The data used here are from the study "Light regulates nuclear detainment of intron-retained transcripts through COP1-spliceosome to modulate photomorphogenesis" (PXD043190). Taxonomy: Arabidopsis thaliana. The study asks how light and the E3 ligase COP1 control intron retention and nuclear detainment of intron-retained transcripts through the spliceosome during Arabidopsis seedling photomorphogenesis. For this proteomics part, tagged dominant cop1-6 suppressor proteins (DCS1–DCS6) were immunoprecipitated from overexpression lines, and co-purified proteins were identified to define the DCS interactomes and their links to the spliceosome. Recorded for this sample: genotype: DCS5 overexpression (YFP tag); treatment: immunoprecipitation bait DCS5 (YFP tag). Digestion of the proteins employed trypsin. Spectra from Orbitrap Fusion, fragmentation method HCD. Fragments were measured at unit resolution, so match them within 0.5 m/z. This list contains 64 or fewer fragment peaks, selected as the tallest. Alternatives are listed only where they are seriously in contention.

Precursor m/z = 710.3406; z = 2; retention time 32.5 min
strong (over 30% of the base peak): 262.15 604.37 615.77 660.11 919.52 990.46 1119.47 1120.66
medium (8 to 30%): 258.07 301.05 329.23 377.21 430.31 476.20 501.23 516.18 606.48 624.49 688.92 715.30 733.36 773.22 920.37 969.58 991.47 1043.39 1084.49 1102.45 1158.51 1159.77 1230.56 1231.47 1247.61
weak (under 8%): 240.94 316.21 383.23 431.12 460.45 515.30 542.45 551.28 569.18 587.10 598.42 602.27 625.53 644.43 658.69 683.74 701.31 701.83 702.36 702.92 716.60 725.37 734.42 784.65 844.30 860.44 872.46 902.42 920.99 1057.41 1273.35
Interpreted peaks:
y(2) +DK 262.15
y(3) +D 377.21
y(4) +V 476.20
y(5) +K 604.37
y(6) +E 733.36
y(7) +W 919.52
y(7)^2 460.45
y(8) +A 990.46
y(9) +E 1119.47
y(10) +Q 1247.61
y(10)^2 624.49
y(11)^2 +A 660.11
b(3) +TAQ 301.05
b(4) +E 430.31
b(5) +A 501.23
b(9) 1043.39
b(10) +D 1158.51
y(6)-18 715.30
y(7)-17 902.42
y(9)-17 1102.45
y(9)-18^2 551.28
y(10)-17 1230.56
prec-18^2 701.31
b(4) 13C 431.12
y(6) 13C 734.42
y(7) 13C 920.37
y(8) 13C 991.47
y(9) 13C 1120.66
Proposed sequence: TAQEAWEKVDDK
Match confidence: very strong
Also possible: none in contention
Mods: none; Molecular formula: C61H94N16O23; Theoretical neutral mass: 1418.6678 Da; Precursor mass error: -0.8 ppm; Bond coverage: 10 of 11; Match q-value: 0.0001; Protein's organism: Arabidopsis thaliana; Measured neutral mass: 1418.667 Da